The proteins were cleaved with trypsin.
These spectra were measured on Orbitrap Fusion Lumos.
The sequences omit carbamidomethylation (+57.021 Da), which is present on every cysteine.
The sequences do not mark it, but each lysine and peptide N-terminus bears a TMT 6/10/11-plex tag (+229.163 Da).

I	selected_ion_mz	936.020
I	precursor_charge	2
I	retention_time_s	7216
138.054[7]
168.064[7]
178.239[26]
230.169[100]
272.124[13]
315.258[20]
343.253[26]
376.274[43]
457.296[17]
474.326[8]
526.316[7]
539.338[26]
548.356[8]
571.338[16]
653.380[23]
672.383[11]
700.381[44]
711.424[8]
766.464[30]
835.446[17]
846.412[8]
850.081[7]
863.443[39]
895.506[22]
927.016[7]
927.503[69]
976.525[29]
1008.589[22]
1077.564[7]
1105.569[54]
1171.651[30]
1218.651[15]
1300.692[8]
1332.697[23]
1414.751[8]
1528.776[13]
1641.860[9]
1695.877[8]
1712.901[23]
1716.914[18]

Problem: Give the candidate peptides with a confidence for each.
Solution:
1) LNNEYLELNYK (confidence 0.99)

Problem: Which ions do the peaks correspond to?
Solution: 230.169 intact tag, 315.258 a1, 343.253 b1, 376.274 y1, 457.296 b2, 539.338 y2, 571.338 b3, 653.380 y3, 672.383 a4, 700.381 b4, 766.464 y4, 835.446 a5, 846.412 b5-NH3, 863.443 b5, 895.506 y5, 927.016 parent-H2O++, 927.503 parent-NH3++, 976.525 b6, 1008.589 y6, 1105.569 b7, 1171.651 y7, 1218.651 b8, 1300.692 y8, 1332.697 b9, 1528.776 y10

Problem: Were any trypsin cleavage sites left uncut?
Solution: Count: 0.

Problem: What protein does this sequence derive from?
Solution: Neprilysin (MME, A0ABI7WS94), residues 492 to 502.

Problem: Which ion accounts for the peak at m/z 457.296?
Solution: At m/z 457.296: b2, corresponding to the first 2 residues (LN), charge 1+.

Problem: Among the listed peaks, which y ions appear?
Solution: y1, y2, y3, y4, y5, y6, y7, y8 and y10.